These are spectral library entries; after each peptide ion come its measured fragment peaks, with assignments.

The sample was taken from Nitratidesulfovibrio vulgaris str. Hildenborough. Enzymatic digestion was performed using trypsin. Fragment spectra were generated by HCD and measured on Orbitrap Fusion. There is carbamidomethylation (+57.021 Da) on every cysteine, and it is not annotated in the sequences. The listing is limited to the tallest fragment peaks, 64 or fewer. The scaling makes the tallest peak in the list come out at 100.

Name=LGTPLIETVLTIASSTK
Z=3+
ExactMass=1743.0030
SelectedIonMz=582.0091
m/z, I(rel), annotation
110.913, 7, 
110.920, 7, 
116.976, 8, 
117.004, 9, 
117.019, 8, 
117.024, 8, 
123.585, 11, 
130.775, 8, 
138.550, 10, 
138.598, 8, 
138.603, 8, 
147.073, 11, 
147.084, 9, 
147.113, 9, y1
156.339, 7, 
156.407, 8, 
156.420, 8, 
171.113, 8, b2
173.479, 100, 
177.955, 10, 
177.969, 8, 
177.999, 7, 
178.008, 8, 
187.145, 15, 
190.497, 8, 
204.281, 8, 
204.299, 9, 
211.145, 9, 
219.725, 9, 
226.181, 8, 
236.936, 9, 
236.950, 8, 
236.967, 8, 
256.336, 8, 
278.087, 8, 
278.142, 10, 
302.791, 10, 
302.855, 9, 
330.940, 9, 
335.195, 8, y3
363.205, 9, 
363.266, 7, 
400.499, 9, 
422.227, 36, y4
443.689, 9, 
443.770, 8, 
482.298, 8, b5
493.265, 78, y5
494.345, 9, 
494.446, 10, 
494.485, 9, 
525.786, 8, 
563.308, 10, 
606.350, 33, y6
649.366, 8, 
660.382, 9, 
707.398, 70, y7
789.455, 10, 
802.468, 9, y8-H2O
807.460, 25, b8-H2O
820.484, 53, y8
906.540, 9, b9-H2O
1081.751, 8, 
1520.740, 8, 
Conf.: high

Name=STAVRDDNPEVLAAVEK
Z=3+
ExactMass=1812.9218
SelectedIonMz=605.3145
m/z, I(rel), annotation
104.428, 5, 
109.998, 6, 
116.026, 5, 
116.071, 4, 
122.558, 6, 
129.103, 5, y1-H2O
129.663, 7, 
130.087, 5, y1-NH3
133.086, 15, 
136.076, 27, 
137.405, 5, 
143.082, 13, internal AA
145.802, 4, 
145.854, 5, 
147.113, 14, y1
155.071, 5, 
155.115, 6, 
155.123, 5, 
161.093, 14, a2
165.286, 6, 
171.077, 6, b2-H2O
173.480, 32, 
176.493, 4, 
187.145, 11, 
188.867, 5, 
189.088, 12, b2
199.108, 7, internal PE-CO
202.602, 6, 
202.614, 4, 
217.891, 4, 
227.103, 25, internal PE
234.981, 4, 
241.999, 15, 
258.146, 5, y2-H2O
275.770, 5, 
276.156, 18, y2
300.278, 4, 
305.183, 5, 
328.183, 5, 
355.234, 5, internal VLAA
375.225, 15, y3
394.012, 5, 
446.263, 16, y4
469.272, 6, y9-H2O(2+)
478.278, 25, y9(2+)
517.301, 26, y5
588.335, 21, 
630.385, 45, y6
671.317, 6, 
718.263, 5, 
729.453, 54, y7
745.350, 24, b7
804.917, 5, y15-NH3(2+)
810.466, 4, 
813.435, 19, y15(2+)
838.414, 5, 
840.484, 5, y8-H2O
841.388, 5, b8-H2O
842.369, 14, b8-NH3
858.494, 5, y8
859.394, 100, b8
897.410, 4, 
994.521, 6, 
1085.487, 22, b10
Conf.: high

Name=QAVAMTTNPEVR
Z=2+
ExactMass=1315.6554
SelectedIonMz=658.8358
m/z, I(rel), annotation
105.483, 9, 
130.753, 9, 
130.786, 12, 
130.826, 10, 
132.013, 9, 
138.626, 9, 
138.721, 10, 
147.126, 9, 
147.868, 14, 
147.877, 85, 
147.882, 44, 
147.886, 12, 
147.890, 15, 
156.479, 13, 
156.595, 10, 
157.855, 9, 
157.878, 9, 
157.890, 11, 
166.877, 12, 
167.004, 9, 
172.109, 19, a2
173.464, 14, 
173.480, 100, 
178.043, 10, 
178.052, 12, 
182.093, 16, b2-H2O
190.690, 12, 
197.774, 10, 
200.104, 16, b2
204.396, 12, 
206.176, 10, 
218.544, 10, 
219.811, 11, 
237.040, 15, 
237.052, 11, 
237.222, 11, 
237.516, 11, 
239.166, 11, 
245.556, 10, 
256.612, 11, 
278.276, 13, 
280.739, 10, 
282.145, 13, b3-NH3
299.173, 16, b3
305.612, 10, 
331.051, 11, 
334.454, 11, 
353.184, 19, b4-NH3
400.593, 15, 
494.623, 14, 
498.973, 13, 
500.286, 17, y4
575.177, 14, 
649.831, 22, precursor-H2O(2+)
715.378, 14, y6
769.380, 15, 
816.425, 79, y7
947.465, 52, y8
975.147, 13, 
1016.880, 13, 
1018.501, 95, y9
1040.041, 12, 
1060.690, 12, 
1117.570, 61, y10
Conf.: high

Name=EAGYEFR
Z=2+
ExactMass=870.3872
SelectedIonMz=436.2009
m/z, I(rel), annotation
110.661, 6, 
116.722, 7, 
120.081, 29, Imm-F
130.444, 6, 
136.076, 62, Imm-Y
138.241, 7, 
138.261, 8, 
146.694, 6, 
146.736, 6, 
155.082, 24, 
157.134, 11, 
166.245, 7, 
166.276, 6, 
166.284, 8, 
173.092, 9, a2
173.474, 32, 
173.484, 40, 
175.119, 17, y1
177.560, 8, 
178.054, 62, 
179.038, 29, 
183.077, 21, b2-H2O
185.129, 7, 
189.967, 7, 
190.013, 7, 
193.097, 35, 
199.181, 100, 
203.825, 8, 
203.836, 7, 
203.885, 7, 
209.031, 33, 
219.152, 7, 
219.211, 10, 
225.026, 6, 
227.177, 27, 
236.393, 10, 
255.677, 7, 
257.162, 10, 
258.146, 11, 
275.173, 7, 
277.124, 6, 
277.378, 7, 
277.441, 10, 
302.084, 7, 
305.162, 6, y2-NH3
322.189, 43, y2
330.187, 9, 
362.373, 7, 
362.400, 7, 
389.216, 18, 
425.242, 7, 
433.221, 11, y3-H2O
442.566, 8, 
451.231, 55, y3
460.253, 24, 
477.927, 7, 
493.229, 7, 
573.338, 19, 
611.323, 6, 
614.298, 6, y4
625.324, 8, 
644.375, 61, 
671.319, 42, y5
757.459, 8, 
Conf.: high